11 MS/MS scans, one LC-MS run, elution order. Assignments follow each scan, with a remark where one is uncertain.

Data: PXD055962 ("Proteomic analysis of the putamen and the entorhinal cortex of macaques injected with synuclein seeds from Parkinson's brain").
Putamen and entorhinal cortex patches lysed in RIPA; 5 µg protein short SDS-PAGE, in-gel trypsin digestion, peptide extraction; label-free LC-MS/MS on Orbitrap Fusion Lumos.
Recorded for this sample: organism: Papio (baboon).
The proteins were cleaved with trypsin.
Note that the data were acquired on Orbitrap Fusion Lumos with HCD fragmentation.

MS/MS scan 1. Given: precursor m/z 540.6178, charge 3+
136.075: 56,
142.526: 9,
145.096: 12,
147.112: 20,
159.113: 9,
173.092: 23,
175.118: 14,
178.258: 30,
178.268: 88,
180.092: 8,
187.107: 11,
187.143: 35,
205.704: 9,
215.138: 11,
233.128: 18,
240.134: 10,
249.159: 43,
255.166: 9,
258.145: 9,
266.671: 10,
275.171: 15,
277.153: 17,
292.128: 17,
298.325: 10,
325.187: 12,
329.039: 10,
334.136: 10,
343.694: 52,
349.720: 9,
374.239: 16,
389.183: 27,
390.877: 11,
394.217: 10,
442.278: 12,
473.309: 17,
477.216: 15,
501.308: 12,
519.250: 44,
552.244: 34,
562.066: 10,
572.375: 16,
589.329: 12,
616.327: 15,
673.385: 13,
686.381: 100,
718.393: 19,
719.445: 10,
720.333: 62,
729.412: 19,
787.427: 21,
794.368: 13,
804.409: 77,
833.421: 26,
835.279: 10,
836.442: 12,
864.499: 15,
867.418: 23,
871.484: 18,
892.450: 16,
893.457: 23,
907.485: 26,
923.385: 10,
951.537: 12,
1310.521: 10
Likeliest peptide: PYQYPALTPEQK(+57.02)K
Confidence: 55%
Competing matches: PYQYPALTPEQKK(+57.02) (20%); anything else (25%)
The site of the modification is ambiguous.
Peak annotations (top candidate):
imm(Y)	136.075
y1	147.112
a2	233.128
y5(2+)	343.694
b3	389.183
y6(2+)	394.217
y3-18	442.278
b4	552.244
y4	589.329
y5	686.381
b6	720.333
y6	787.427
b7	833.421

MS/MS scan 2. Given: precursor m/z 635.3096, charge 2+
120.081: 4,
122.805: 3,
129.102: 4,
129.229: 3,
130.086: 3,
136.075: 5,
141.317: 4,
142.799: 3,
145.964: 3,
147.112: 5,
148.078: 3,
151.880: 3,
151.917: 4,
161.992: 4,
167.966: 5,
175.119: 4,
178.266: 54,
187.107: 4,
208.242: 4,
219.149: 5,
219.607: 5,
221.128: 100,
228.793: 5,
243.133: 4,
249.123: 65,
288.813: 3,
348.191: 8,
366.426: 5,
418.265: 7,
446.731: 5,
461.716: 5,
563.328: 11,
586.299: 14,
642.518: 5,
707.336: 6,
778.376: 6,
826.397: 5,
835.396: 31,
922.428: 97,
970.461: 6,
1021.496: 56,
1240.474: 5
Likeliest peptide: no peptide assigned

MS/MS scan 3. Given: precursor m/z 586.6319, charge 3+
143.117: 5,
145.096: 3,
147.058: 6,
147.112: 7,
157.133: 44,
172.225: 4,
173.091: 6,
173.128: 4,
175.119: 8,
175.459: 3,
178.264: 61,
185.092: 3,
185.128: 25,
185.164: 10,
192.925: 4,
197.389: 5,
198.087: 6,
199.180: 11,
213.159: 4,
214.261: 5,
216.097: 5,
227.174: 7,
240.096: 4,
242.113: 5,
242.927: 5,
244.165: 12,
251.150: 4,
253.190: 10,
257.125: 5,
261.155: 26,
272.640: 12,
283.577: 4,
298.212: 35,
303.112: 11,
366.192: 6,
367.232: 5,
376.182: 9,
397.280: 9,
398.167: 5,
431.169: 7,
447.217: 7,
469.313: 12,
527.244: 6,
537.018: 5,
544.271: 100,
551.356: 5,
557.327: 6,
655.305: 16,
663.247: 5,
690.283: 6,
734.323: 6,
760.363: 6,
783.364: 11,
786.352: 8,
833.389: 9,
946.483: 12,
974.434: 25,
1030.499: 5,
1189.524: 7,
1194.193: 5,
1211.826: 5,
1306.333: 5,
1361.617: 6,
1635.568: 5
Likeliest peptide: ALLVTASQC(+71.04)QQPADNK
Confidence: 75%
Competing matches: anything else (25%)
Peak annotations:
internal TA-28	145.096
y1	147.112
a2	157.133
internal TA	173.091
b2	185.128
internal LV-28	185.164
internal SQ-18	198.087
internal LL-28	199.180
internal LV	213.159
internal SQ	216.097
internal LL	227.174
internal QQ	257.125
y2	261.155
y5(2+)	272.640
b3	298.212
internal QC(+71.04)	303.112
y3	376.182
b4	397.280
internal PADN	398.167
internal QC(+71.04)Q	431.169
y4	447.217
y5-17	527.244
y5	544.271
b6-18	551.356
y6-17	655.305
y7-17	783.364
y8	974.434
y10	1189.524
y12	1361.617

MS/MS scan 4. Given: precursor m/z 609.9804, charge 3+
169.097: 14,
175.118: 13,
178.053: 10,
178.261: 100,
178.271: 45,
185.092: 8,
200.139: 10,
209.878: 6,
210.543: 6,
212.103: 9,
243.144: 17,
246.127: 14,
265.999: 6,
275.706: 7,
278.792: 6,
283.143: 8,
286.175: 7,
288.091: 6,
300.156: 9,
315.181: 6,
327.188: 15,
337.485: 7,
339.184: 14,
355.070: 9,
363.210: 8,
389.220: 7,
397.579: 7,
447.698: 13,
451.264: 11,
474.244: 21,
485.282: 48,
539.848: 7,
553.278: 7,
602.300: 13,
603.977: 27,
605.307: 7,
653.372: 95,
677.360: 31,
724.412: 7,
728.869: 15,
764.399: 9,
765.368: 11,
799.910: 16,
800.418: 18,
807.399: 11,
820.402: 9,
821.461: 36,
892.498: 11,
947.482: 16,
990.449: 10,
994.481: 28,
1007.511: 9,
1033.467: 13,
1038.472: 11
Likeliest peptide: QTAASAGLVDAPAPAPAAAR + a sodium ion in place of a proton (+21.982 Da) (site open)
Confidence: 40%
Competing matches: anything else (60%)
Peak annotations:
y1	175.118
b2-18	212.103
y5(2+)	243.144
b3-18	283.143
y7(2+)	327.188
y5	485.282
precursor-18(3+)	603.977
y7	653.372
y8	724.412
y17(2+)	764.399
y18(2+)	799.910
y18(2+) M+1	800.418
y9	821.461
y10	892.498
b11-17	990.449

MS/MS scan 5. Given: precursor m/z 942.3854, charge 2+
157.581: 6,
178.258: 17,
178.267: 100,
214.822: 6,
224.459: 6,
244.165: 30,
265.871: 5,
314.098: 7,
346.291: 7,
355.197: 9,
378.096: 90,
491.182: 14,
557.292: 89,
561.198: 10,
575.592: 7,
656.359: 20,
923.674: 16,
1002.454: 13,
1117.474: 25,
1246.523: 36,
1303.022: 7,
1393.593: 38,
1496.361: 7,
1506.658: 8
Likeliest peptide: unidentified

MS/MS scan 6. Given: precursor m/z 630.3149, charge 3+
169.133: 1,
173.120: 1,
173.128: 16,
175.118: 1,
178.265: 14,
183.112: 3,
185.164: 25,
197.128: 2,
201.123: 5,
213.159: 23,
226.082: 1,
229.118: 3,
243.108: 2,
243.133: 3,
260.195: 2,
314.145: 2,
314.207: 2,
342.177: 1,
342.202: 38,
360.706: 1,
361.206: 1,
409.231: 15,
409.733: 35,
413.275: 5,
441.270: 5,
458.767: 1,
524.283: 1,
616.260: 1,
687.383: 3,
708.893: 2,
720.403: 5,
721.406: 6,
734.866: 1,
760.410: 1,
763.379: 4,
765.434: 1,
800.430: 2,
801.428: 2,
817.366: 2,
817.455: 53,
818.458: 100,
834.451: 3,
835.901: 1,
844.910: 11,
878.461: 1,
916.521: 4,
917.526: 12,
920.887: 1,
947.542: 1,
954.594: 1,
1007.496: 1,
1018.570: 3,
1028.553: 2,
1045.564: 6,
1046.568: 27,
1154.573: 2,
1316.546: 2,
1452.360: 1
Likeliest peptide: SIYGEK(+57.02)FEDENFILK
Confidence: 35%
Competing matches: SIYGE(+57.02)KFEDENFILK (5%); anything else (60%)
The site of the modification is ambiguous.
Peak annotations (top candidate):
a2	173.128
b2-18	183.112
b2	201.123
y2	260.195
y11(2+)	734.866
y12(2+)	763.379
y13-18(2+)	835.901
y13(2+)	844.910
y7	878.461
y8	1007.496
y9	1154.573

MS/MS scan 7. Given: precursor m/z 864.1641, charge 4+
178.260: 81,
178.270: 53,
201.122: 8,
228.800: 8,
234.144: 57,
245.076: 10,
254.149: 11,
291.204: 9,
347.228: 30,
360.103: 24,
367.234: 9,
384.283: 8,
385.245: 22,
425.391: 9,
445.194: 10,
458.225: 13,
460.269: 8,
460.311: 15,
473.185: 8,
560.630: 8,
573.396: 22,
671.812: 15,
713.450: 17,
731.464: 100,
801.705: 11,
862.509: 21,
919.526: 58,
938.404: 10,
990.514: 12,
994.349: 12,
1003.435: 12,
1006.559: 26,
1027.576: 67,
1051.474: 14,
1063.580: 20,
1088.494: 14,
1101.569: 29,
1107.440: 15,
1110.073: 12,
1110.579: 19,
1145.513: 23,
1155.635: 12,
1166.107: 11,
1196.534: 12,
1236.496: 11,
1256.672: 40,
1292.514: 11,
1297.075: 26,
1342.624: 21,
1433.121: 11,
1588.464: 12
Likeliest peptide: unidentified

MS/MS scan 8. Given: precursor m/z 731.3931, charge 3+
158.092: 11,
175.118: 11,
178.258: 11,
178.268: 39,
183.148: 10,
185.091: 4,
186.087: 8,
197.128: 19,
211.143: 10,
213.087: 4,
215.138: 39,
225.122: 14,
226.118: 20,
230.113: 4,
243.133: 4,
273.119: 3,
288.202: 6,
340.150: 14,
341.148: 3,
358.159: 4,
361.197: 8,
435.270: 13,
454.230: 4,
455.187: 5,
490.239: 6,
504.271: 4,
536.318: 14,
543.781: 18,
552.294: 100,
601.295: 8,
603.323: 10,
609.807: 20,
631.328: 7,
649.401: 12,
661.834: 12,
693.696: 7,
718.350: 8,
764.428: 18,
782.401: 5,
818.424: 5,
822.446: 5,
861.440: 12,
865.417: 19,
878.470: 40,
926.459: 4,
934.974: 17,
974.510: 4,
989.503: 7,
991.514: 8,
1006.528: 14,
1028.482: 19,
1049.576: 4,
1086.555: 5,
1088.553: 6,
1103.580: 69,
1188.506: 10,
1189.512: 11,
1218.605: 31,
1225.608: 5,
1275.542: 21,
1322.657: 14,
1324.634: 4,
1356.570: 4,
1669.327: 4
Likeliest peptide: IPIFSAAGLPHNE(+14.02)IAAQIC(+57.02)R
Confidence: 35%
Competing matches: anything else (65%)
Peak annotations:
y1-17	158.092
y1	175.118
a2	183.148
b2	211.143
y11(2+)	661.834
y19(3+)	693.696
y14(2+)	782.401
y16(2+)	861.440
y17-17(2+)	926.459
y17(2+)	934.974
y8	974.510
y18(2+)	991.514
y9	1088.553
y10	1225.608
y11	1322.657

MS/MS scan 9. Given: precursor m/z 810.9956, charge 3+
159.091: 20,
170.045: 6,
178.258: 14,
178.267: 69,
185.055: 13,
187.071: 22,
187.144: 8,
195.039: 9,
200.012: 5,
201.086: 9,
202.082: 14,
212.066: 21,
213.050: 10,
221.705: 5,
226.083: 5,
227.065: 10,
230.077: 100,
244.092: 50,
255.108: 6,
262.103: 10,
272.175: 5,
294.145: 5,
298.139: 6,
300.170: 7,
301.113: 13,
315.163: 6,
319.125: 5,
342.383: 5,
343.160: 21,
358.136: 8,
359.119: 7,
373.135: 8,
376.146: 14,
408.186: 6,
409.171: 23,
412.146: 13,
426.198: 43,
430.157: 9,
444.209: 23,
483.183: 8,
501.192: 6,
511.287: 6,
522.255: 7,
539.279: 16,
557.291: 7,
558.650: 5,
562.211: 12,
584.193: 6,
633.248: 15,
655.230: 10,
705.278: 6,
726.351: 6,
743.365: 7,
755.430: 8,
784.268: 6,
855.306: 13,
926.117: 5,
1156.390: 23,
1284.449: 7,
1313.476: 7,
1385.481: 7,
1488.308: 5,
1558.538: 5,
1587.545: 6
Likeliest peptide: DNLTLWTSDTQGDEAEAGEGGEN, carrying a sodium ion in place of a proton (+21.982 Da) at an undetermined site
Confidence: 90%
Competing matches: none close
Peak annotations:
imm(W)	159.091
internal GE	187.071
internal EA	201.086
a2	202.082
b2-18	212.066
b2-17	213.050
b2	230.077
y2-18	244.092
y2	262.103
internal LW-28	272.175
internal LW	300.170
y3-18	301.113
a3	315.163
y3	319.125
b3	343.160
y4-18	358.136
y4-17	359.119
internal GDEA	373.135
y4	376.146
b4-18	426.198
internal QGDE	430.157
b4	444.209
b5-18	539.279
b5	557.291
y6	562.211
y7	633.248
b6-17	726.351
b6	743.365
y8	784.268
y9	855.306
y12	1156.390
y13	1284.449
y14	1385.481
y16	1587.545

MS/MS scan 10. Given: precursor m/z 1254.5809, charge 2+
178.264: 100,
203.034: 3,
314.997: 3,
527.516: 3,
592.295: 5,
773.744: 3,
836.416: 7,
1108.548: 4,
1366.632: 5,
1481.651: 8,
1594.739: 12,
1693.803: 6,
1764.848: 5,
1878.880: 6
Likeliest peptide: no confident match

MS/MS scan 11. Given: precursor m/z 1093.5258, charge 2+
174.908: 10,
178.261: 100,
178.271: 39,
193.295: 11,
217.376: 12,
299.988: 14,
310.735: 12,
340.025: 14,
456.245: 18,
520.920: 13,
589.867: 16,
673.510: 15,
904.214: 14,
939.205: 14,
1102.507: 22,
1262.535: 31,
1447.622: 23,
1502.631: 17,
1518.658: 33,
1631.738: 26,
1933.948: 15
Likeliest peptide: unidentified